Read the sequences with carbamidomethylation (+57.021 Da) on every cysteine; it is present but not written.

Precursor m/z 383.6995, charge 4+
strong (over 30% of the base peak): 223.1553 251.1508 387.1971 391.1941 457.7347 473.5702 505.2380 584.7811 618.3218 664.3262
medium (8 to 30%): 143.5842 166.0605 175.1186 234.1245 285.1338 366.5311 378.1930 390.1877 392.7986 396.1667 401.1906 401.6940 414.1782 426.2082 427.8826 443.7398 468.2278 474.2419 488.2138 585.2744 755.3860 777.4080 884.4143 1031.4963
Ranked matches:
#1 LHLHFEHLNSER	0.99
Formula: C68H102N22O19 | Precursor error: -0.2 ppm | Explained intensity: 73% | Bond coverage: 10 of 11 | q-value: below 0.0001 | Taxon: Ferrimicrobium acidiphilum
Matched peaks: 505.2380 = y4 | 251.1508 = b2 | 618.3218 = y5 | 391.1941 = y3 | 223.1553 = a2 | 473.5702 = y11+++ | 584.7811 = y9++ | 457.7347 = b7++ | 175.1186 = y1 | 414.1782 = HFE internal | 390.1877 = y9+++ | 488.2138 = y4-NH3 | 378.1930 = y6++ | 777.4080 = b6 | 427.8826 = y10+++ | 1031.4963 = y8 | 884.4143 = y7 | 755.3860 = y6 | 285.1338 = HF internal | 396.1667 = HFE-H2O internal

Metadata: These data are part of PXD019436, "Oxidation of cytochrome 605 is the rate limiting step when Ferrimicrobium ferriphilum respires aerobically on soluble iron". The biological source of the sample is Ferrimicrobium acidiphilum DSM 19497. The sample: strain: DSM 19497; material: cells. Digestion of the proteins employed trypsin. Run on Orbitrap Fusion, fragmented with HCD.